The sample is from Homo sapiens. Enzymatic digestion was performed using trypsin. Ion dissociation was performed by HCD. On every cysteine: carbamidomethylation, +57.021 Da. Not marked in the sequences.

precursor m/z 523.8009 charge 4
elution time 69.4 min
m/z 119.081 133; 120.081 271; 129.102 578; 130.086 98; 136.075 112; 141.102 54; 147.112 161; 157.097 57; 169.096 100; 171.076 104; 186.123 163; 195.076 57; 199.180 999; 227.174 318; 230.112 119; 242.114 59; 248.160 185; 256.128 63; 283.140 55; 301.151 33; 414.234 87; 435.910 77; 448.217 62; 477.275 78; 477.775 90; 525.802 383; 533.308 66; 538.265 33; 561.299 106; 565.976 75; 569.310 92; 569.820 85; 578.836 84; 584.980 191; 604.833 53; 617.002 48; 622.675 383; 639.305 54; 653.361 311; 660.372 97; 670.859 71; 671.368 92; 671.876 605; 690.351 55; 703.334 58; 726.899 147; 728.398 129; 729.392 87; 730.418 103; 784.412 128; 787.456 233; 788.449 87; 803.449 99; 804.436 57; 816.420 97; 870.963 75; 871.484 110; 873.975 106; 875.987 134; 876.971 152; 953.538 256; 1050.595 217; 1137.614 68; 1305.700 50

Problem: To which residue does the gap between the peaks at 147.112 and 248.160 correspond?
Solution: The separation is 101.048, consistent with threonine (T) at residue mass 101.048.

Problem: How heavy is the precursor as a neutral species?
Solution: Result 2091.174 Da; calc: (m/z − 1.00728) × 4.

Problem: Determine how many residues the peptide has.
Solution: Number of residues: 19.

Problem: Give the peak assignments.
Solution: y1 at 147.112 | y2 at 248.160 | y5 at 671.368 | y6 at 728.398 | y8 at 953.538 | y8++ at 477.275 | y9 at 1050.595 | y9++ at 525.802 | y10 at 1137.614 | y10++ at 569.310 | y11++ at 604.833 | y12 at 1305.700 | y12++ at 653.361 | y12+++ at 435.910 | y13++ at 726.899 | y14++ at 784.412 | y15+++ at 565.976 | y16++ at 876.971 | y16+++ at 584.980 | y17+++ at 622.675 | y18+++ at 660.372 | b2 at 227.174 | b7 at 787.456 | y1-H2O at 129.102 | y1-NH3 at 130.086 | a2 at 199.180 | int(PA-CO) at 141.102 | int(PA) at 169.096 | int(GK) at 186.123 | int(PAS) at 256.128 | int(GKD) at 301.151 | int(LGKD) at 414.234 | int(GKDF) at 448.217 | immonium F at 120.081 | immonium Y at 136.075 | y8++ iso1 at 477.775

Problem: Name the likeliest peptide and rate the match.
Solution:
  LLLGKDFPASPPKGYFLTK	confident

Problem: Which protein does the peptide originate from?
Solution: Ubiquitin-conjugating enzyme E2 S (UBE2S, Q16763), residues 64 to 82.

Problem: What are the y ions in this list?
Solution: y1, y2, y5, y6, y8, y9, y10, y11, y12, y13, y14, y15, y16, y17 and y18.